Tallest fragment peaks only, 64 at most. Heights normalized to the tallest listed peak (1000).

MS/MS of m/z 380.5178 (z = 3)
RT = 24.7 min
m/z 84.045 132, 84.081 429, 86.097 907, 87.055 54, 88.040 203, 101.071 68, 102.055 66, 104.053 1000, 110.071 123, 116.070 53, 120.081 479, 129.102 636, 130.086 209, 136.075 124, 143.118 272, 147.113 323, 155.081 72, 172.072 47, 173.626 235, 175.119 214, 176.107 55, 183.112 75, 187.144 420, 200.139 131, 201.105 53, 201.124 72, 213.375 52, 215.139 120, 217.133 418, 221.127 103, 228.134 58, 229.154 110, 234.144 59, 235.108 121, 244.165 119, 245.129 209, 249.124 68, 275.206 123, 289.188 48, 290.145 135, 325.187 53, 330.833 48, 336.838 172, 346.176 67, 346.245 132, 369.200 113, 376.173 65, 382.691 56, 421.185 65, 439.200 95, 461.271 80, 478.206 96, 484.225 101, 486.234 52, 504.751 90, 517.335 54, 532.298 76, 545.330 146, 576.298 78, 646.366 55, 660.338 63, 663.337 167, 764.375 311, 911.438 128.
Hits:
1) MPFTSDDAKK 99%
Elemental formula: C49H78N12O17S | Calculated mass: 1138.5329 Da | Mass error: -1.1 ppm | Backbone bonds with an ion: 9 of 9 | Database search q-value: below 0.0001 | Measured neutral mass: 1138.532 Da
Assignments:
104.053	immonium M
129.102	y1-H2O
120.081	immonium F
84.081	immonium K-NH3
147.113	y1
764.375	y7
173.626	y3^2+
130.086	y1-NH3
88.040	immonium D
336.838	y9^3+
663.337	y6
346.245	y3
911.438	y8
275.206	y2
504.751	y9^2+
461.271	y4
576.298	y5
346.176	PFT internal
376.173	b3
382.691	y7^2+
201.105	a2

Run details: The sample derives from Maribacter sp. MAR_2009_72. The protein sample was treated with trypsin for digestion. The spectra come from Q Exactive HF, and fragmentation was by HCD.